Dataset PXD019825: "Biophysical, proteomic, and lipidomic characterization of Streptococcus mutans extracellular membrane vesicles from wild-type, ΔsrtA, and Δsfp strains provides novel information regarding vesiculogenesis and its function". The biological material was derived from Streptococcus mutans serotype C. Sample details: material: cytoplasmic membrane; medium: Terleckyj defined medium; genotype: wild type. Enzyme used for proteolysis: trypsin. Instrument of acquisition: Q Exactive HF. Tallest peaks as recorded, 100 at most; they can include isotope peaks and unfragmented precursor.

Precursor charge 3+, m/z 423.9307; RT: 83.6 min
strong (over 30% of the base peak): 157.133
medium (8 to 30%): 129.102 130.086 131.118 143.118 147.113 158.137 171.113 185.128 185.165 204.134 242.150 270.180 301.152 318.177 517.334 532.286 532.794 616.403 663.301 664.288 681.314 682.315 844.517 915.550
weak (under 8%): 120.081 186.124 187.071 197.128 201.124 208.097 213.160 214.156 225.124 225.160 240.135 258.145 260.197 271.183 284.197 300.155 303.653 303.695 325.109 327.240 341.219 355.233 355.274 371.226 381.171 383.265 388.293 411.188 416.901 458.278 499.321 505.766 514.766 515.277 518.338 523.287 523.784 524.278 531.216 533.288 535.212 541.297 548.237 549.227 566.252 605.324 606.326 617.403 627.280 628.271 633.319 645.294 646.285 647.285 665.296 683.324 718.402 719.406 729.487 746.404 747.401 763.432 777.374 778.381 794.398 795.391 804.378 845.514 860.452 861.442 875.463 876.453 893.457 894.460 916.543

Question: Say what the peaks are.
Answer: 147.113 y1 +K, 260.197 y2 +L, 388.293 y3 +K, 517.334 y4 +E, 616.403 y5 +V, 729.487 y6 +L, 844.517 y7 +D, 915.550 y8 +A, 458.278 y8 2+, 242.150 b2 +LQ, 355.233 b3 +I, 541.297 b5 +AD, 129.102 y1-H2O, 130.086 y1-NH3, 499.321 y4-H2O, 225.124 b2-NH3, 523.287 b5-H2O, 214.156 a2, 327.240 a3, 300.155 int(IAD), 371.226 int(EKL), 518.338 y4 13C, 617.403 y5 13C, 845.514 y7 13C

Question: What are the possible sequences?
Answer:
* LQIADLVEKLK, probability 0.99

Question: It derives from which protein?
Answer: Glycine--tRNA ligase beta subunit (glyS, Q8CWY5), residues 336 to 346.

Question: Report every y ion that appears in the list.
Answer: y1, y2, y3, y4, y5, y6, y7 and y8.